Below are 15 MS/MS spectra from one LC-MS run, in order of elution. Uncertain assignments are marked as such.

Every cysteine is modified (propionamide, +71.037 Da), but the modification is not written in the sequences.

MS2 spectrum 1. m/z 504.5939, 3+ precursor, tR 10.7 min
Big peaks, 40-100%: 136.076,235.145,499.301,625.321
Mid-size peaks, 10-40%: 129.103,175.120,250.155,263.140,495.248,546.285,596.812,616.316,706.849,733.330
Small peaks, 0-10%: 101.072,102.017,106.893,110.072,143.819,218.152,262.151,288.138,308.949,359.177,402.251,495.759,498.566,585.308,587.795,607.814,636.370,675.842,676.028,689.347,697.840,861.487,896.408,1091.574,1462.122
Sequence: VYGTTED(-18.01)KHPGVAR
Probability correct: 65%
Also possible: VYGTTE(-18.01)DKHPGVAR (prob. 15%); VYGTT(-18.01)EDKHPGVAR (prob. 5%)
Too few site-determining ions to place the modification firmly.
Neutral mass: 1510.760 Da
Ion assignments, assuming the first: 175.120 y1, 402.251 y4, 499.301 y5, 250.155 y5 2+, 495.759 y9 2+, 1091.574 y10, 546.285 y10 2+, 596.812 y11 2+, 625.321 y12 2+, 706.849 y13 2+, 263.140 b2, 616.316 y12-H2O 2+, 697.840 y13-H2O 2+, 235.145 a2, 110.072 Imm-H, 136.076 Imm-Y

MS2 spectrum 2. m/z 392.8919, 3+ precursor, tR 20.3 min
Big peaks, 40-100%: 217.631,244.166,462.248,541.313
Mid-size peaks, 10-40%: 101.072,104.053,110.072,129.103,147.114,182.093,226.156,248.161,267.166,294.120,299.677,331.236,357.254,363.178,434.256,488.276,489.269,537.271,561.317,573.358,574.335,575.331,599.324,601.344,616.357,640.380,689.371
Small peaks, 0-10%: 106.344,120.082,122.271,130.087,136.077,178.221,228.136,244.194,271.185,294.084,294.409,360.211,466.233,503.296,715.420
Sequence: PAHGVVQMLPK
Probability correct: 99%
Modified residues: none
Error: +4.6 ppm
Neutral mass: 1175.654 Da
Ion assignments: 147.114 y1, 244.166 y2, 357.254 y3, 616.357 y5, 715.420 y6, 363.178 b4, 182.093 b4 2+, 462.248 b5, 561.317 b6, 689.371 b7, 129.103 y1-H2O, 130.087 y1-NH3, 226.156 y2-H2O, 599.324 y5-NH3, 434.256 a5, 228.136 int VQ, 101.072 Imm-Q, 104.053 Imm-M, 110.072 Imm-H

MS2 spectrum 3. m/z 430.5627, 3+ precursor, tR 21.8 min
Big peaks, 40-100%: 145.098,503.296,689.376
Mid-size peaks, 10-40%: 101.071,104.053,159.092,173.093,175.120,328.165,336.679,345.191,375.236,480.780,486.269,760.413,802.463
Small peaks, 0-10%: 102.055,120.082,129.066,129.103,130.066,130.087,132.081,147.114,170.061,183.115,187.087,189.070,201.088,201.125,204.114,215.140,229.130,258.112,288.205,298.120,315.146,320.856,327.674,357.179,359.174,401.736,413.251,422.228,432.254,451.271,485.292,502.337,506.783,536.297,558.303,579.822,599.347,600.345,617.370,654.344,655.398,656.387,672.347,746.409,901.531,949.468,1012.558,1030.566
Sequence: MGAEVFH(+15.99)NLKK
Probability correct: 40%
Neutral mass: 1288.666 Da
Ion assignments: 147.114 y1, 502.337 y4, 655.398 y5, 802.463 y6, 401.736 y6 2+, 901.531 y7, 451.271 y7 2+, 1030.566 y8, 579.822 y10 2+, 189.070 b2, 129.103 y1-H2O, 130.087 y1-NH3, 1012.558 y8-H2O, 506.783 y8-H2O 2+, 102.055 Imm-E, 104.053 Imm-M, 120.082 Imm-F

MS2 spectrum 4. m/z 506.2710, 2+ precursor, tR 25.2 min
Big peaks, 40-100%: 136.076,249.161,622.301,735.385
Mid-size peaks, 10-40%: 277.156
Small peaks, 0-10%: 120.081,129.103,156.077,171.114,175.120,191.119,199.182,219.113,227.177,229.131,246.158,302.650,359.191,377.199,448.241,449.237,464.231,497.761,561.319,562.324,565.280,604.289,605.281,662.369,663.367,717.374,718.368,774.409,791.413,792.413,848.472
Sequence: YLLGTSMAR
Probability correct: 99%
Modified residues: none
Error: +5.5 ppm
Neutral mass: 1010.527 Da
Ion assignments: 175.120 y1, 246.158 y2, 377.199 y3, 464.231 y4, 565.280 y5, 622.301 y6, 735.385 y7, 848.472 y8, 277.156 b2, 229.131 y2-NH3, 604.289 y6-H2O, 605.281 y6-NH3, 302.650 y6-H2O 2+, 717.374 y7-H2O, 359.191 y7-H2O 2+, 249.161 a2, 497.761 p-NH3 2+, 171.114 int LG, 199.182 int LL-CO, 227.177 int LL, 136.076 Imm-Y

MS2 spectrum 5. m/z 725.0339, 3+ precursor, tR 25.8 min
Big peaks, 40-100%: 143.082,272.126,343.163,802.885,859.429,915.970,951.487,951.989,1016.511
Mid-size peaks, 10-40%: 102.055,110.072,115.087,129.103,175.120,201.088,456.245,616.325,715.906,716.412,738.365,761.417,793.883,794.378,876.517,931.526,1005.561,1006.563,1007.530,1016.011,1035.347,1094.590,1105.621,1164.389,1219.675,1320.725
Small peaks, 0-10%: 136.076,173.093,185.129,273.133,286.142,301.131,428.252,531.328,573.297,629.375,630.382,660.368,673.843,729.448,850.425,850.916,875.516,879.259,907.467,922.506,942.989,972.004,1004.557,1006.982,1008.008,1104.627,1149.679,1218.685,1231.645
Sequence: no peptide assigned
Neutral mass: 2172.080 Da

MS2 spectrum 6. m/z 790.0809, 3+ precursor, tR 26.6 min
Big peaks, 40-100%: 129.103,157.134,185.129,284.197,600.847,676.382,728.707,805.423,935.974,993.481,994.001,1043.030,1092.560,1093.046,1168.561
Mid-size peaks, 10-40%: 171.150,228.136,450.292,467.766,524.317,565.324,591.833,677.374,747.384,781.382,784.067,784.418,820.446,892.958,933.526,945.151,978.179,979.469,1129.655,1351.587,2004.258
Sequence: AIVVDSPTTFDAPVKEPERFK and a sodium ion in place of a proton (+21.982 Da), position not fixed by the fragments
Probability correct: 40%
Neutral mass: 2367.221 Da
Ion assignments: 450.292 y3, 676.382 y5, 805.423 y6, 933.526 y7, 1129.655 y9, 565.324 y9 2+, 600.847 y10 2+, 935.974 y16 2+, 993.481 y17 2+, 1043.030 y18 2+, 1092.560 y19 2+, 728.707 y19 3+, 185.129 b2, 284.197 b3, 1168.561 b11, 129.103 y1-H2O, 591.833 y10-H2O 2+, 157.134 a2, 784.067 p-H2O 3+, 784.418 p-NH3 3+

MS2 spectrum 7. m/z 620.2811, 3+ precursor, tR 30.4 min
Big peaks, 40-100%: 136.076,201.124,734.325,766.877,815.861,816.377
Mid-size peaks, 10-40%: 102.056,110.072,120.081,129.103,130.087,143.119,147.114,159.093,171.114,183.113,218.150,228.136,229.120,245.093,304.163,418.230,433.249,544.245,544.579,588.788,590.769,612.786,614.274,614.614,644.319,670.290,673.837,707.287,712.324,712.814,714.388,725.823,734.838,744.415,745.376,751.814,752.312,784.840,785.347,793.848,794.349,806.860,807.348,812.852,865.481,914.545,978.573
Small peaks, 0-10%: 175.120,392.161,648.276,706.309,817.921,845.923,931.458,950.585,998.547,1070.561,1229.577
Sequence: EVYGADGVVWTPEAEAK + a calcium ion in place of two protons (+37.947 Da) (site open)
Probability correct: 90%
Neutral mass: 1857.821 Da
Ion assignments: 147.114 y1, 218.150 y2, 418.230 y4, 644.319 y6, 745.376 y7, 931.458 y8, 670.290 y12 2+, 734.325 y14 2+, 815.861 y15 2+, 544.245 y15 3+, 229.120 b2, 129.103 y1-H2O, 130.087 y1-NH3, 725.823 y14-NH3 2+, 806.860 y15-H2O 2+, 807.348 y15-NH3 2+, 102.056 a1, 201.124 a2, 614.274 p-H2O 3+, 136.076 Imm-Y, 159.093 Imm-W, 544.579 y15 3+ 13C

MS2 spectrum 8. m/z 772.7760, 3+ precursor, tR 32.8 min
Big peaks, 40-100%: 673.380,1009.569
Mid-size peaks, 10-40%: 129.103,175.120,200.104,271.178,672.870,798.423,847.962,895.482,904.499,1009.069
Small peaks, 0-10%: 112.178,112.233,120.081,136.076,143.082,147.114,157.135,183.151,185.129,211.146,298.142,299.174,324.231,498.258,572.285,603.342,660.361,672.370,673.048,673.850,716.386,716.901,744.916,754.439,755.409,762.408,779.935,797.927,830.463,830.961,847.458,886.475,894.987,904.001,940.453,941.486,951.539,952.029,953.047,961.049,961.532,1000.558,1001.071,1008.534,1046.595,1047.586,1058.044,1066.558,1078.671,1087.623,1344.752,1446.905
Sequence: AAGVPIIVAINKIDRPDANPDR picked at isotope +1
Probability correct: 90%
Modified residues: none
Neutral mass: 2315.306 Da (M+1 peak)
Ion assignments: 175.120 y1, 572.285 y5, 762.408 y13 2+, 797.927 y14 2+, 847.458 y15 2+, 904.001 y16 2+, 1009.069 y18 2+, 143.082 b2, 200.104 b3, 299.174 b4, 894.987 y16-H2O 2+, 895.482 y16-NH3 2+, 951.539 y17-H2O 2+, 952.029 y17-NH3 2+, 1000.558 y18-NH3 2+, 271.178 a4, 324.231 int PII, 798.423 y14 2+ 13C, 847.962 y15 2+ 13C, 904.499 y16 2+ 13C, 1009.569 y18 2+ 13C

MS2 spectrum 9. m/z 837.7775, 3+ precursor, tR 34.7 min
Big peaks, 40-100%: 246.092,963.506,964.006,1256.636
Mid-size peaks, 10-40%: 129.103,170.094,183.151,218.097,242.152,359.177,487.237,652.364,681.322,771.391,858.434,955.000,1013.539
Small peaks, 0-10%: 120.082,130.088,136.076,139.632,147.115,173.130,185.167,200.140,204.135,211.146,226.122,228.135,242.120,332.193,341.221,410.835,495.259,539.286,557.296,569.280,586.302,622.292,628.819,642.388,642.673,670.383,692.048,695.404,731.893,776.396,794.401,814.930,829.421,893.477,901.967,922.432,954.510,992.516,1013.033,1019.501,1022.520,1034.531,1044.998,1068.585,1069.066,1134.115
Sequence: unknown
Neutral mass: 2510.311 Da

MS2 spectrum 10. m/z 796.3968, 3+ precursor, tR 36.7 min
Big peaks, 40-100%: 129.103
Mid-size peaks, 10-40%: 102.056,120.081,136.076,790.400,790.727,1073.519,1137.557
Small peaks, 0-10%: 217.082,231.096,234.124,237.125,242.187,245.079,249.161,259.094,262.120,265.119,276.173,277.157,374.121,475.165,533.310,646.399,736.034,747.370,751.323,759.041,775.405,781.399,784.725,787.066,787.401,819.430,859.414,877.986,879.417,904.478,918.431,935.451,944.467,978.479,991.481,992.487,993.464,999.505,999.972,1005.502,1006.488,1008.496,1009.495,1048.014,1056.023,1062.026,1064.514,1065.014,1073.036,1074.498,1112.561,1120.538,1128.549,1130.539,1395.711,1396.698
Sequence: not identified
Neutral mass: 2386.169 Da

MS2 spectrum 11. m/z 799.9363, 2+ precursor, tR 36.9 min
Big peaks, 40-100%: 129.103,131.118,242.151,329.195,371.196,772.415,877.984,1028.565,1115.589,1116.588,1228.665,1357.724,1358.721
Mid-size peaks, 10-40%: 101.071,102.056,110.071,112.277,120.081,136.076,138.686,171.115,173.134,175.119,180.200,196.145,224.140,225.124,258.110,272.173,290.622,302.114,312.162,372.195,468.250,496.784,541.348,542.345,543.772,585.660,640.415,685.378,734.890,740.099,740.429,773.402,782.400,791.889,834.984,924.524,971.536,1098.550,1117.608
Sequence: LQELSGW(+15.99)EVLVGPR
Probability correct: 75%
Neutral mass: 1597.858 Da
Ion assignments: 175.119 y1, 272.173 y2, 329.195 y3, 541.348 y5, 640.415 y6, 971.536 y8, 1028.565 y9, 1115.589 y10, 1228.665 y11, 1357.724 y12, 242.151 b2, 371.196 b3, 312.162 y3-NH3, 1098.550 y10-NH3, 224.140 b2-H2O, 225.124 b2-NH3, 258.110 int QE, 101.071 Imm-Q, 102.056 Imm-E, 1116.588 y10 13C, 1358.721 y12 13C

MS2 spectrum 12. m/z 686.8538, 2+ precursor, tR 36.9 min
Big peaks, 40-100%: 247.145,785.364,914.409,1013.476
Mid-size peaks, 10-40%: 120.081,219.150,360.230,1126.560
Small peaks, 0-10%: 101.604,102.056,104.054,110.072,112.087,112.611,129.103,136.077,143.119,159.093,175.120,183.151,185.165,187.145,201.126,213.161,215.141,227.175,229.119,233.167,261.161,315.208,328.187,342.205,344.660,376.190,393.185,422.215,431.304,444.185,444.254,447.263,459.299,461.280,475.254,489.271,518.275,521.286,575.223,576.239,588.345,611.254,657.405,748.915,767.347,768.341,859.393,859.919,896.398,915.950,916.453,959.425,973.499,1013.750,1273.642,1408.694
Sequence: VFIVEPLMD(-18.01)GDR
Probability correct: 45%
Also possible: VFIVEPLMDGD(-18.01)R (prob. 45%)
Too few site-determining ions to place the modification firmly.
Neutral mass: 1371.693 Da
Ion assignments, assuming the first: 175.120 y1, 444.185 y4, 575.223 y5, 344.660 y6 2+, 785.364 y7, 393.185 y7 2+, 914.409 y8, 1013.476 y9, 1126.560 y10, 1273.642 y11, 247.145 b2, 360.230 b3, 459.299 b4, 588.345 b5, 767.347 y7-H2O, 768.341 y7-NH3, 896.398 y8-H2O, 219.150 a2, 431.304 a4, 185.165 int IV-CO, 201.126 int VE-CO, 213.161 int IV, 229.119 int VE, 233.167 int FI-CO, 261.161 int FI, 342.205 int IVE, 489.271 int FIVE, 611.254 int PLMD(-18.01)GD, 102.056 Imm-E, 104.054 Imm-M, 112.087 Imm-R-NH3, 120.081 Imm-F

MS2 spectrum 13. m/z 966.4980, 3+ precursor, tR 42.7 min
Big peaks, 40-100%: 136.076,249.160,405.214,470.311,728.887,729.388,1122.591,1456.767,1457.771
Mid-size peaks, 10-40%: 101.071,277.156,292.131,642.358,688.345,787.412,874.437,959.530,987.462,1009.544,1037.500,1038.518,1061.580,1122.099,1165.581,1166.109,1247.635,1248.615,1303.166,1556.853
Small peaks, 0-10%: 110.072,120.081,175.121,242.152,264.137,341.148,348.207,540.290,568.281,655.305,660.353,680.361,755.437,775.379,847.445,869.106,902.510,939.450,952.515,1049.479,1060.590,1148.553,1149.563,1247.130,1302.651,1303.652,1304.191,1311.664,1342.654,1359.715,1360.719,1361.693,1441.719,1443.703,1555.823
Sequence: YLQYSPENPLHVPPW(+15.99)TGFIGDPVVR
Probability correct: 50%
Also possible: YLQYSPENPLHVPP(+15.99)WTGFIGDPVVR (prob. 20%)
Too few site-determining ions to place the modification firmly.
Neutral mass: 2896.472 Da
Ion assignments, assuming the first: 175.121 y1, 470.311 y4, 642.358 y6, 755.437 y7, 902.510 y8, 959.530 y9, 1060.590 y10, 1359.715 y12, 680.361 y12 2+, 1456.767 y13, 728.887 y13 2+, 1555.823 y14, 1122.099 y20 2+, 1165.581 y21 2+, 1247.130 y22 2+, 277.156 b2, 405.214 b3, 568.281 b4, 655.305 b5, 1342.654 b11, 1441.719 b12, 1302.651 y23-NH3 2+, 1148.553 b20-NH3 2+, 1303.652 b23-H2O 2+, 249.160 a2, 242.152 int LQ, 264.137 int QY-CO, 292.131 int QY, 341.148 int PEN, 348.207 int PLH, 688.345 int PENPLH, 101.071 Imm-Q, 110.072 Imm-H, 120.081 Imm-F, 136.076 Imm-Y, 729.388 y13 2+ 13C, 1122.591 y20 2+ 13C, 1457.771 y13 13C

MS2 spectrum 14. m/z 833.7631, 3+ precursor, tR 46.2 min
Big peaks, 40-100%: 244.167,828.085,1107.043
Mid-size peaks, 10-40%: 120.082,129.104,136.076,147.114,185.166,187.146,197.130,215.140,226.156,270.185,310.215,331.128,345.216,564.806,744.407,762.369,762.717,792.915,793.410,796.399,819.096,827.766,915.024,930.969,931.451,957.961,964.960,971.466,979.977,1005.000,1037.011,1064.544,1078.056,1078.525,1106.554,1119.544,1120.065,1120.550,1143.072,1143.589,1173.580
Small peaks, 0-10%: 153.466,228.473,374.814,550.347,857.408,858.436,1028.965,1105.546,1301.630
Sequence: ITLVNPPKINPPFDEFFFTPK and a calcium ion in place of two protons (+37.947 Da), position not fixed by the fragments
Probability correct: 40%
Neutral mass: 2498.267 Da
Ion assignments: 147.114 y1, 244.167 y2, 345.216 y3, 931.451 y15 2+, 979.977 y16 2+, 1143.072 y19 2+, 215.140 b2, 792.915 b14 2+, 930.969 b16 2+, 129.104 y1-H2O, 226.156 y2-H2O, 971.466 y16-NH3 2+, 197.130 b2-H2O, 310.215 b3-H2O, 187.146 a2, 827.766 p-H2O 3+, 828.085 p-NH3 3+, 120.082 Imm-F, 793.410 b14 2+ 13C

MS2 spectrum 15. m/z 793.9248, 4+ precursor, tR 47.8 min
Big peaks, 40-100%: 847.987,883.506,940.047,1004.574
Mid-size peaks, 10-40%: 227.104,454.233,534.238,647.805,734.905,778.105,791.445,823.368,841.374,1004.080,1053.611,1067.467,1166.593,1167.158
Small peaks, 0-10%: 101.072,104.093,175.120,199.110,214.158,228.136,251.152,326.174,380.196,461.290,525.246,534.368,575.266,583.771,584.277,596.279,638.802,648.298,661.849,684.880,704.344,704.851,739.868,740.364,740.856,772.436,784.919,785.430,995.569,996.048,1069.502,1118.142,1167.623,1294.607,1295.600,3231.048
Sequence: no confident match
Neutral mass: 3171.670 Da

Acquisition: Source organism: Desulfofundulus sp. TPOSR. Protease for the digest: trypsin. Setup: Orbitrap Exploris 480, HCD.